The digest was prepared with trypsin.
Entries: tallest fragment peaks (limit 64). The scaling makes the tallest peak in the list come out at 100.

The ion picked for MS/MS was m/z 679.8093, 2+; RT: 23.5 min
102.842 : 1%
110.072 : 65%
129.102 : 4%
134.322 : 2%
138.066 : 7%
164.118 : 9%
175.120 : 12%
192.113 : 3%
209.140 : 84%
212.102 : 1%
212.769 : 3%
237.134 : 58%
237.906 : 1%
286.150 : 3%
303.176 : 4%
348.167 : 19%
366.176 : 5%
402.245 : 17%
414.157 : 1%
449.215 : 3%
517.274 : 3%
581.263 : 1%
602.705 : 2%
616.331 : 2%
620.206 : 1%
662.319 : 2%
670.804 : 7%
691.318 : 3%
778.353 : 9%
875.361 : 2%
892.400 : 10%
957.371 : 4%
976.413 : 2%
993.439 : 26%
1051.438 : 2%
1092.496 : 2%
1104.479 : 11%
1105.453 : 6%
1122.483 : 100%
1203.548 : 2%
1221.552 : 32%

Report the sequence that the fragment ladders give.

The neutral mass calculated from the precursor m/z 679.8093 and charge 2+ is 1357.604 Da.

The y-ion series, read from the C-terminus, with a start of 19.018 (water plus a proton):
y1 175.120: +156.102 = R
y2 303.176: +128.056 = Q
y3 402.245: +99.069 = V
y4 517.274: +115.029 = D
y? 691.318: +174.044 = a gap, not read here
y? 778.353: +87.035 = S
y? 892.400: +114.047 = N
y? 993.439: +101.039 = T
y? 1122.483: +129.044 = E
y? 1221.552: +99.069 = V
MH+ minus the last y ion: 137.06 = H

Beginning at a proton (1.007), read the b ions from the N-terminus:
b2 237.134: +236.127 = a gap, perhaps H + V
b3 366.176: +129.042 = E
b5 581.263: +215.087 = a gap, perhaps N + T, or Q + S
b? 957.371: +376.108 = a gap, not read here
Taking water and the last b ion from MH+ leaves 383.23 = a gap, not read here

Putting the steps together: HVETNS(174.044 Da)DVQR. This is not a full sequence.

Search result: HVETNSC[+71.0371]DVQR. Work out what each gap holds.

- C[+71.0371]: calculated 174.046, observed 174.044
Calculated mass 1357.604 Da; observed 1357.604 Da.

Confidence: 90%
Annotation:
175.120	y(1)
303.176	y(2)
402.245	y(3)
517.274	y(4)
691.318	y(5)
778.353	y(6)
892.400	y(7)
993.439	y(8)
1122.483	y(9)
1221.552	y(10)
237.134	b(2)
366.176	b(3)
581.263	b(5)
957.371	b(8)
286.150	y(2)-NH3
875.361	y(7)-NH3
976.413	y(8)-NH3
1104.479	y(9)-H2O
1105.453	y(9)-NH3
1203.548	y(10)-H2O
348.167	b(3)-H2O
449.215	b(4)-H2O
209.140	a(2)
670.804	precursor-H2O 2+
110.072	immonium H